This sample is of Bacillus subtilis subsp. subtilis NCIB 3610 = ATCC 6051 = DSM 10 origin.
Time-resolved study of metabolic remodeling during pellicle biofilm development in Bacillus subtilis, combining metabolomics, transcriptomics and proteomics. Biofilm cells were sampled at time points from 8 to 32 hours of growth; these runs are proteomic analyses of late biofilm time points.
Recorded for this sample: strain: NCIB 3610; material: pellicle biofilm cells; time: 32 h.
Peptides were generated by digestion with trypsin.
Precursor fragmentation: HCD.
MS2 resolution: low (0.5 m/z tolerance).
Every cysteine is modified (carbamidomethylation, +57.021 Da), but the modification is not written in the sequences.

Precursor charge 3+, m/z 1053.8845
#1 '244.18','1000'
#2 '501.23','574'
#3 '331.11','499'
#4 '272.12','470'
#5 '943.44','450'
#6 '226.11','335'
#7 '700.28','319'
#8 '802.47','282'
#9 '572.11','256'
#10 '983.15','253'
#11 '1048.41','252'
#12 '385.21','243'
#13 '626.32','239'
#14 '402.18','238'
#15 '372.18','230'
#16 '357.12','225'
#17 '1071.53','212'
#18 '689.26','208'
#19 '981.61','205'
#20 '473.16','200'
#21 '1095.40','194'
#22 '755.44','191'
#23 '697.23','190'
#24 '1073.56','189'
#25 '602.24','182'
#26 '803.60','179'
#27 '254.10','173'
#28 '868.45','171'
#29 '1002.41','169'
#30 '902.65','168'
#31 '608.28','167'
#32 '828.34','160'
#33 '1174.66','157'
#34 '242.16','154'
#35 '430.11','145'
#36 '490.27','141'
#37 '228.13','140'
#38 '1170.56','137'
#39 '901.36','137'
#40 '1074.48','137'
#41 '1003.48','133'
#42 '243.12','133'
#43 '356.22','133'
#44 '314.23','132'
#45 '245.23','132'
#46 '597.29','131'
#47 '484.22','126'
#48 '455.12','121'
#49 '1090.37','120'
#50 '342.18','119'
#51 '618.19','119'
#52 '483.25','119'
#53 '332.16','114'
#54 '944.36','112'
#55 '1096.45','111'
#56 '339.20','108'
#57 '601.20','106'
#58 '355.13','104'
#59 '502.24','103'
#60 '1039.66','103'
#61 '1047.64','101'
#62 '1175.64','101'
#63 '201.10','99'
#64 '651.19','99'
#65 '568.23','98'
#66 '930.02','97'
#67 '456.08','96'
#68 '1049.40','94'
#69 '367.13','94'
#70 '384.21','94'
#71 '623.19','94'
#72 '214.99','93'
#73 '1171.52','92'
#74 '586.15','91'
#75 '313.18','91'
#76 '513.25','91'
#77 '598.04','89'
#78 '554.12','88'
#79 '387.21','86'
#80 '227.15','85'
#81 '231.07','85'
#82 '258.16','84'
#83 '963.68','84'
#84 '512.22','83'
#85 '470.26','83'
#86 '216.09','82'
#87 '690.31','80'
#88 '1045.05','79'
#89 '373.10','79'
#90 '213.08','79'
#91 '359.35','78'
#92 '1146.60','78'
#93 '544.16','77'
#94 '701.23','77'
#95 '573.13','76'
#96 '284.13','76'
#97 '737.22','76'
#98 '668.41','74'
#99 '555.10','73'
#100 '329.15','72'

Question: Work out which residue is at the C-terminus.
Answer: That is lysine (K).

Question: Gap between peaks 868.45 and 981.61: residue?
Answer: Delta = 113.16; match: leucine or isoleucine (L/I) (residue mass 113.08).

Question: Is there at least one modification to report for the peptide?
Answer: No modifications to list.

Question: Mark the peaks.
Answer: 244.18 = y2 | 372.18 = y3 | 359.35 = y6²⁺ | 943.44 = y8 | 1071.53 = y9 | 1170.56 = y10 | 1039.66 = y17²⁺ | 1146.60 = y19²⁺ | 201.10 = b2 | 272.12 = b3 | 385.21 = b4 | 513.25 = b5 | 626.32 = b6 | 755.44 = b7 | 868.45 = b8 | 981.61 = b9 | 930.02 = b16²⁺ | 1045.05 = b18²⁺ | 226.11 = y2-H2O | 254.10 = b3-H2O | 367.13 = b4-H2O | 373.10 = y3 13C | 944.36 = y8 13C | 1171.52 = y10 13C

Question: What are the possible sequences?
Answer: EAALKLELLTEEQFNEMVKPEDMVKPK (confidence 0.99)

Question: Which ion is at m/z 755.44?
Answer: m/z 755.44 is b7: the first 7 residues (EAALKLE), charge 1+.

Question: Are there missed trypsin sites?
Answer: 1 missed, following K5.

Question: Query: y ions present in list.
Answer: y2, y3, y6, y8, y9, y10, y17 and y19.